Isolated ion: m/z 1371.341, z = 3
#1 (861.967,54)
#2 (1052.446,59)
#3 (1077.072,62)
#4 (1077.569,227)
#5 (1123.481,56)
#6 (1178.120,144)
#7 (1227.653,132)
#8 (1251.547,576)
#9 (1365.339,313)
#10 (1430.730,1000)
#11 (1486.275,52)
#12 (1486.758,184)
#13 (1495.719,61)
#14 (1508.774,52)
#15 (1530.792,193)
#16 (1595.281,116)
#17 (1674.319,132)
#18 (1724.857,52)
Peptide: YPTAGSSTSAEAQPFYVNSPYGITLAHNGNLTNVEQLAK as its M+1 isotope
Reliability: about even
Observed mass: 4111.001 Da (M+1 peak)
Explained peaks: 861.967 y16++, 1052.446 b11, 1077.072 y20++, 1077.569 y20++ isotope, 1123.481 b12, 1251.547 b13, 1365.339 prec-NH3+++, 1430.730 y26++, 1486.275 y27-NH3++, 1508.774 y14

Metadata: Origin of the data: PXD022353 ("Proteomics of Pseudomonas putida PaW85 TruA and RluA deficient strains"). The sample was obtained from Pseudomonas putida KT2440. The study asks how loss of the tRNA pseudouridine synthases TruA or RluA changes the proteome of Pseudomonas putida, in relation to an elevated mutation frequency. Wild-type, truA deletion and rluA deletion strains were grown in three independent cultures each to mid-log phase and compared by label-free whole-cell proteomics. Recorded for this sample: strain: PaW85 (KT2440 isogenic); material: whole cells; genotype: truA deletion; medium: M9 glucose + casamino acids; time: mid-log phase. Proteolysis: trypsin. The measurements were made on LTQ Orbitrap XL.